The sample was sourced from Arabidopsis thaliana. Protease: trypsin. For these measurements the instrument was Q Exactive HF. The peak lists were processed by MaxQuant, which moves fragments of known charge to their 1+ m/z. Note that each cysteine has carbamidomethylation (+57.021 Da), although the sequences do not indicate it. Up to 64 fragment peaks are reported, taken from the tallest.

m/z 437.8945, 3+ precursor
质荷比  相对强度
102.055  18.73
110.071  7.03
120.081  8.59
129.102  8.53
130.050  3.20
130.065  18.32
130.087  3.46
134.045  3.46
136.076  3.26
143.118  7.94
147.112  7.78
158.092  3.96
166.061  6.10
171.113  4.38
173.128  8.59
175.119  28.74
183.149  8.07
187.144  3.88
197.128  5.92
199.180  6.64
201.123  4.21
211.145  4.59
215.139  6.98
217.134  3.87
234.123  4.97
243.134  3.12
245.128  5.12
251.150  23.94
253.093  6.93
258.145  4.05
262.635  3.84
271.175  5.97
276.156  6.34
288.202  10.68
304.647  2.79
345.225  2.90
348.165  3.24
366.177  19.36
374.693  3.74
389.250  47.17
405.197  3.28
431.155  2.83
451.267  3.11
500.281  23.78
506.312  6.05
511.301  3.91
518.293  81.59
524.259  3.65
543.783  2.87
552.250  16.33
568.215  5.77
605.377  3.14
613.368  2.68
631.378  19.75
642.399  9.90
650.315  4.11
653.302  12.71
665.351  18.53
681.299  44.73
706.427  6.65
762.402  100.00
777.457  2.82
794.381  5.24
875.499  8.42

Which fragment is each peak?
y1 +R 175.12
y2 +L 288.20
y3 +T 389.25
y4 +E 518.29
y5 +I 631.38
b2 +IH 251.15
b3 +D 366.18
b4 +W 552.25
b5 +E 681.30
b6 +I 794.38
y1-NH3 158.09
y2-NH3 271.18
y4-H2O 500.28
y5-H2O 613.37
b3-H2O 348.17
a4 524.26
a5 653.30
int(TL-CO) 187.14
int(TL-H2O) 197.13
int(TL) 215.14
int(EI) 243.13
int(HD) 253.09
int(DWE) 431.16
int(HDWE) 568.22
Imm-E 102.06
Imm-H 110.07

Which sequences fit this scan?
IHDWEIETLR (99%)

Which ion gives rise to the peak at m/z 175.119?
m/z: 175.119 | Ion: y1 | Description: the last residue (R), charge 1+

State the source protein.
TIP41-like protein (TIP41L, Q8VXY4), residues 27 to 36 (not unique: other genes encoding it, 2).